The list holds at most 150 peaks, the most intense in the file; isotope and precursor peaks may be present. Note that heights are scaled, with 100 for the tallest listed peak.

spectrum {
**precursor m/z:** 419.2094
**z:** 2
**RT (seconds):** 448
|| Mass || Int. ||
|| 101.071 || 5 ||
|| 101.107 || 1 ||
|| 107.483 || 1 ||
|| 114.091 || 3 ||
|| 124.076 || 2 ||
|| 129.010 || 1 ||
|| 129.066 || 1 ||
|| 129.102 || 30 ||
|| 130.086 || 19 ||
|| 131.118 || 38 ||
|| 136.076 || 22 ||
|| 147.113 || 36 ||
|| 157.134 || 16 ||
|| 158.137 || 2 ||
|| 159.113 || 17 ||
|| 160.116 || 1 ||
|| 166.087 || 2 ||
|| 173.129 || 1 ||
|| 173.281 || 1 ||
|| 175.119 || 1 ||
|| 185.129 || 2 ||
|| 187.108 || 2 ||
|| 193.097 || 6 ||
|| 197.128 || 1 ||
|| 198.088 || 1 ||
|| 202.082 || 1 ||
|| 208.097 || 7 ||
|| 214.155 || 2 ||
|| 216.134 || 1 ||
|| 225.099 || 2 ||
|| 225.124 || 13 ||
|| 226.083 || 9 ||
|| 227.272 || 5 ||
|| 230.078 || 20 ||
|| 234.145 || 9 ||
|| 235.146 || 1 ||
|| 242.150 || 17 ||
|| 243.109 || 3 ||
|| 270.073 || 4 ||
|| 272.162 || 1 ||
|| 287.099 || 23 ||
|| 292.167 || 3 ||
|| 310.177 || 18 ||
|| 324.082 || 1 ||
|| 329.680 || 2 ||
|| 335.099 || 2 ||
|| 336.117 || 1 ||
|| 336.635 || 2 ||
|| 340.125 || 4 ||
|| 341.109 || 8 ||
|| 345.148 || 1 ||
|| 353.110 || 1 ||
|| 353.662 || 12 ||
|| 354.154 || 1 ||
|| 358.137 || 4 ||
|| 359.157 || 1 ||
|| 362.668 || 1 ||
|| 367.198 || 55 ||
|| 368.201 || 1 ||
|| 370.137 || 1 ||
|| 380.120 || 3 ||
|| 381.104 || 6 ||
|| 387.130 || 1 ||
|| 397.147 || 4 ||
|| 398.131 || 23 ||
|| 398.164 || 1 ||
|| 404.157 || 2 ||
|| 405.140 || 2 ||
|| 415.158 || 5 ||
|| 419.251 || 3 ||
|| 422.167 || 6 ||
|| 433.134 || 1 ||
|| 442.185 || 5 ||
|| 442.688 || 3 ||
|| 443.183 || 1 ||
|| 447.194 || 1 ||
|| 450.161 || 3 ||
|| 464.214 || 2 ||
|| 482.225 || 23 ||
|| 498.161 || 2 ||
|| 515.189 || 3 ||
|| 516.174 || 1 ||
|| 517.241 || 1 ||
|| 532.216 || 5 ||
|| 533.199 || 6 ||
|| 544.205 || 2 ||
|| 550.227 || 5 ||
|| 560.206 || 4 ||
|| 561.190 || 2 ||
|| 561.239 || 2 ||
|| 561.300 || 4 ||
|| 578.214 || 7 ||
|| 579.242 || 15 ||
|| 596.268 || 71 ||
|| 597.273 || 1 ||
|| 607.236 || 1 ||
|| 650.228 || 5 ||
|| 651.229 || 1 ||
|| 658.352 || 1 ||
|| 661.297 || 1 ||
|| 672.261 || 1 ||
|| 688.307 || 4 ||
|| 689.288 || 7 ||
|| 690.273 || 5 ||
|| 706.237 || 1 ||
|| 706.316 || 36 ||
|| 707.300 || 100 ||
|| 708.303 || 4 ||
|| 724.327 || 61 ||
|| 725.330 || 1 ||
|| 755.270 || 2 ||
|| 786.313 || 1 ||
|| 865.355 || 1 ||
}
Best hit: IQNDGYK
ID confidence: high, 99%
PTMs: none
Formula: C36H56N10O13
Theoretical neutral mass: 836.4028 Da
Share of listed intensity explained: 67%
Bonds covered: 6 of 6
Cleavage: one end was not made by the enzyme
Fragment ions:
147.113 y1
310.177 y2
367.198 y3
482.225 y4
596.268 y5
724.327 y6
362.668 y6 2+
242.150 b2
129.102 y1-H2O
130.086 y1-NH3
292.167 y2-H2O
464.214 y4-H2O
579.242 y5-NH3
706.316 y6-H2O
707.300 y6-NH3
353.662 y6-H2O 2+
354.154 y6-NH3 2+
225.124 b2-NH3
214.155 a2
202.082 internal ND-CO
230.078 internal ND
243.109 internal QN
287.099 internal NDG
336.117 internal DGY
358.137 internal QND
415.158 internal QNDG
450.161 internal NDGY
101.071 imm. Q
101.107 imm. K
136.076 imm. Y
368.201 y3 isotope
597.273 y5 isotope
708.303 y6-NH3 isotope
725.330 y6 isotope

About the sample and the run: The peptides come from proteins digested with trypsin. The fragments were produced by HCD.